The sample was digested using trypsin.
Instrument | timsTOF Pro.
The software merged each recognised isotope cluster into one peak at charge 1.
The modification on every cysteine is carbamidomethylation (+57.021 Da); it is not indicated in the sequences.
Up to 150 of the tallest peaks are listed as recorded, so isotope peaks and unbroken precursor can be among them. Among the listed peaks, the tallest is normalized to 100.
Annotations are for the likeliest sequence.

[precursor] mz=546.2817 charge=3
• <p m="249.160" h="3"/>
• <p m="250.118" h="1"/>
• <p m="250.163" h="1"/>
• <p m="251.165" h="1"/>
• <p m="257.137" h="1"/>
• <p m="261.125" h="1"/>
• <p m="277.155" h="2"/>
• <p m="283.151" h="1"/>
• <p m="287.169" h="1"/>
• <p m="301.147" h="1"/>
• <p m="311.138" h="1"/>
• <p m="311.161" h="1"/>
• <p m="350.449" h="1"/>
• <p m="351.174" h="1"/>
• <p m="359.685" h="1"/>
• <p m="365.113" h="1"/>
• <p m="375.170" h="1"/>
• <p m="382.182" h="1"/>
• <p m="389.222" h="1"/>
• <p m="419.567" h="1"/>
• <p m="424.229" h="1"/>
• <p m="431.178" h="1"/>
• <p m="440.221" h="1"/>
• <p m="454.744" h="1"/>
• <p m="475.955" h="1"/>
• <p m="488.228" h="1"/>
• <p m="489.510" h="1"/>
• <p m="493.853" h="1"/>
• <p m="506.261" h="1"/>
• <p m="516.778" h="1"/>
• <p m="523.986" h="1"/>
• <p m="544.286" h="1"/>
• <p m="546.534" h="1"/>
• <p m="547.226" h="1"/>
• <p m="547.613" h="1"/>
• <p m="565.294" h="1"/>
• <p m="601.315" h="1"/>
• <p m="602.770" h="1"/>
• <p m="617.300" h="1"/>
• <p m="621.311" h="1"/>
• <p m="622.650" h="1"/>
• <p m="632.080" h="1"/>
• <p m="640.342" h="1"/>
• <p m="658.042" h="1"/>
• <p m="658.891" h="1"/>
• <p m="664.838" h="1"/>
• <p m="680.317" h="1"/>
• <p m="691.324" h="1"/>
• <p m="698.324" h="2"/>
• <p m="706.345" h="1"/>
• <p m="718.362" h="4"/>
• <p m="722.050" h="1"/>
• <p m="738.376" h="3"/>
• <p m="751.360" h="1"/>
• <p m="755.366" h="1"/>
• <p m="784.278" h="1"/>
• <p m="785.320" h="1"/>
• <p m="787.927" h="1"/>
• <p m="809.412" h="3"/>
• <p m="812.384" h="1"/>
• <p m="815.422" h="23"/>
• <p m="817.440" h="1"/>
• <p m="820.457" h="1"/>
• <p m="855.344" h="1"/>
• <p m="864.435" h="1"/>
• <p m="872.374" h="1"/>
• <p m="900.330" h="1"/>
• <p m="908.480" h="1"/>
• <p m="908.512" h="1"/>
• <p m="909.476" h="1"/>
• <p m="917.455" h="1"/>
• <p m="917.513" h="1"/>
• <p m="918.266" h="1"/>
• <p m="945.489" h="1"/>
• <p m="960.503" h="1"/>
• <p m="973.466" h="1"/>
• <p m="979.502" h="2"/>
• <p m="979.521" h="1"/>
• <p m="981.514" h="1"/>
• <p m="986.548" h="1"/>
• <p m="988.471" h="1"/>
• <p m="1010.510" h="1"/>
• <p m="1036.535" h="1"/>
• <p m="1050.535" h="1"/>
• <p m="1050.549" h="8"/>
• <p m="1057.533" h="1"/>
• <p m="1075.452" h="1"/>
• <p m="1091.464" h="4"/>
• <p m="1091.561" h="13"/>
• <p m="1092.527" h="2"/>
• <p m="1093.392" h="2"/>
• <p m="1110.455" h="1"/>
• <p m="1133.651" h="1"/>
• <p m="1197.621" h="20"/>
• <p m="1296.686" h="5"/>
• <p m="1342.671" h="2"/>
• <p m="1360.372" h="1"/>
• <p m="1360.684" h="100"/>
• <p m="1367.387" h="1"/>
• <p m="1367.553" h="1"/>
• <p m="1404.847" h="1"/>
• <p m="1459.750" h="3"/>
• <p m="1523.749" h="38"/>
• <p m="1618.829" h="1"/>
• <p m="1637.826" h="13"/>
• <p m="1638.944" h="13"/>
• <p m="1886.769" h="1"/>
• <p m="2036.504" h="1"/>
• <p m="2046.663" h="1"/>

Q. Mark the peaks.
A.
y3 +M(ox)GK 351.174
y4 +H 488.228
y5 +L 601.315
y6 +H 738.376
y7 +A 809.412
y8 +V 908.480
y8++ 454.744
y9 +A 979.521
y10 +A 1050.549
y11 +F 1197.621
y12 +Y 1360.684
y13 +Y 1523.749
b2 +IY 277.155
b3 +Y 440.221
b9 1036.535
y3-CH4SO 287.169
y4-CH4SO 424.229
y10-CH4SO 986.548
y12-CH4SO 1296.686
y13-CH4SO 1459.750
a2 249.160
int YF 311.138
int FAAV 389.222
a2 M+1 250.163

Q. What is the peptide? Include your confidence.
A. IYYFAAVAHLHM(ox)GK
Probability: 98%

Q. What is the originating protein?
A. Tyrosine-protein phosphatase non-receptor type 23 (Ptpn23, Q6PB44), residues 245 to 258.